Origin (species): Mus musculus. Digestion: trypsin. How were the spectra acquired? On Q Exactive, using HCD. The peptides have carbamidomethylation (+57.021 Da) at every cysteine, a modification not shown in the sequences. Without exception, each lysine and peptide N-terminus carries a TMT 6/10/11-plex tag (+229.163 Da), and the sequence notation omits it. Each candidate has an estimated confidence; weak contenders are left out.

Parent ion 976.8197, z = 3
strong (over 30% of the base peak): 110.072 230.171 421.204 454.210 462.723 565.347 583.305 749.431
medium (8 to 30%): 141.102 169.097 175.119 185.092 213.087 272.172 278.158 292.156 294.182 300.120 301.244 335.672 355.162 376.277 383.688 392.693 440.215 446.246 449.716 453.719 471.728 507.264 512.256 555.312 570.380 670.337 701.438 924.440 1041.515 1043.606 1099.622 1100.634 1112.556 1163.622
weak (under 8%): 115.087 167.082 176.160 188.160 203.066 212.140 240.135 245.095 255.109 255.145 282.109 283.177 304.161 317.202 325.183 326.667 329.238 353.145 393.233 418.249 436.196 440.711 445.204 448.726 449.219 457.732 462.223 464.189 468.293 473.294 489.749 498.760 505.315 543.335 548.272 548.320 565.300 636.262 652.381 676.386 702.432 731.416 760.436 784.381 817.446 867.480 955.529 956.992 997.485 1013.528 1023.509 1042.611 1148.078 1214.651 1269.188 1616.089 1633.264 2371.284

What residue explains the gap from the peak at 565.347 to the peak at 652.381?
A residue mass of 87.032, that of serine (S), matches the observed gap of 87.034.

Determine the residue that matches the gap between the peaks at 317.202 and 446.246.
Gap of 129.044 observed, consistent with residue mass 129.043 for glutamate (E).

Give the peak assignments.
175.119 is y1 +R, 272.172 is y2 +P, 468.293 is y4 +PV, 565.347 is y5 +P, 283.177 is y5++, 652.381 is y6 +S, 749.431 is y7 +P, 1163.622 is y11, 317.202 is b1 +S, 446.246 is b2 +E, 583.305 is b3 +H, 292.156 is b3++, 670.337 is b4 +S, 335.672 is b4++, 784.381 is b5 +N, 392.693 is b5++, 421.204 is b6++ +G, 471.728 is b7++ +T, 1041.515 is b8 +V, 1112.556 is b9 +A, 255.145 is y2-NH3, 548.320 is y5-NH3, 731.416 is y7-H2O, 1042.611 is y10-CH4SO, 1099.622 is y11-CH4SO, 1214.651 is y12-CH4SO, 565.300 is b3-H2O, 326.667 is b4-H2O++, 383.688 is b5-H2O++, 924.440 is b7-H2O, 462.723 is b7-H2O++, 1023.509 is b8-H2O, 512.256 is b8-H2O++, 548.272 is b9-NH3++, 418.249 is a2, 555.312 is a3, 1013.528 is a8, 141.102 is internal AP-CO, 167.082 is internal SP-H2O, 169.097 is internal AP, 185.092 is internal SP, 203.066 is internal DS, 213.087 is internal PD, 240.135 is internal PAA, 245.095 is internal PM[Oxidation], 282.109 is internal PDS-H2O, 294.182 is internal PPV, 300.120 is internal PDS, 355.162 is internal PAAD, 110.072 is imm. H, 230.171 is tag ion, 1100.634 is y11-CH4SO 13C

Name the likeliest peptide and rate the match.
SEHSNGTVAPDSPAADGPM[Oxidation]LPSPPVPR - 99%

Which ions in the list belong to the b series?
b1, b2, b3, b4, b5, b6, b7, b8 and b9.

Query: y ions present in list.
y1, y2, y4, y5, y6, y7 and y11.

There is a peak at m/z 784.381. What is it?
The signal at m/z 784.381 corresponds to b5, namely the first 5 residues (SEHSN), charge 1+.